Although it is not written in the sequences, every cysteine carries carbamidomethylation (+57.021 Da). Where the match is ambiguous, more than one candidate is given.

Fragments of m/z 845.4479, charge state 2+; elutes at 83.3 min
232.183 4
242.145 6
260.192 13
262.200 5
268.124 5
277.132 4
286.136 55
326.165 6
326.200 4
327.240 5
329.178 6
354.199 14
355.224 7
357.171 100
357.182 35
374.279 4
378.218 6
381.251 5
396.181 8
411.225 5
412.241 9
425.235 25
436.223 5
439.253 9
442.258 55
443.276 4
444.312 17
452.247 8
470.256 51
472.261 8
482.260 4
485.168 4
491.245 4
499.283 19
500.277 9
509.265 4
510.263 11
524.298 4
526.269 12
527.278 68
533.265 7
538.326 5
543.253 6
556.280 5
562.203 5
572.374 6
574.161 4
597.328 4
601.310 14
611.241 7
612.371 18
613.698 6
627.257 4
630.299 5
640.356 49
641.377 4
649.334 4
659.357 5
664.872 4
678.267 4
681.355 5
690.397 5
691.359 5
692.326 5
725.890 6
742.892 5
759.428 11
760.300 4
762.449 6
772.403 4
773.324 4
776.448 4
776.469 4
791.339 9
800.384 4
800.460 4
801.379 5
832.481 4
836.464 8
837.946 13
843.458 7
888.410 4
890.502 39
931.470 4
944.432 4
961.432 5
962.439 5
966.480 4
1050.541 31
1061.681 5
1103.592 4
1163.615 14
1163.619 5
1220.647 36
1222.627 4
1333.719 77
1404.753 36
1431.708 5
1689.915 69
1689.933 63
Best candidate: DGLALGICNGFQALIK [very high]
Elemental formula: C75H124N20O22S
Error: -6.3 ppm
Observed mass: 1688.881 Da
Annotation:
mz,ion
260.192,y2+
268.124,b3-H2O+
286.136,b3+
329.178,a4+
357.182,b4+
444.312,y4+
452.247,b5-H2O+
470.256,b5+
499.283,a6+
509.265,b6-H2O+
527.278,b6+
572.374,y5+
612.371,a7+
640.356,b7+
759.428,y14++
776.469,y7+
800.384,b8+
836.464,precursor-H2O++
890.502,y8+
1050.541,y9+
1163.619,y10+
1220.647,y11+
1333.719,y12+
1404.753,y13+

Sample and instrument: The proteins underwent trypsin digestion.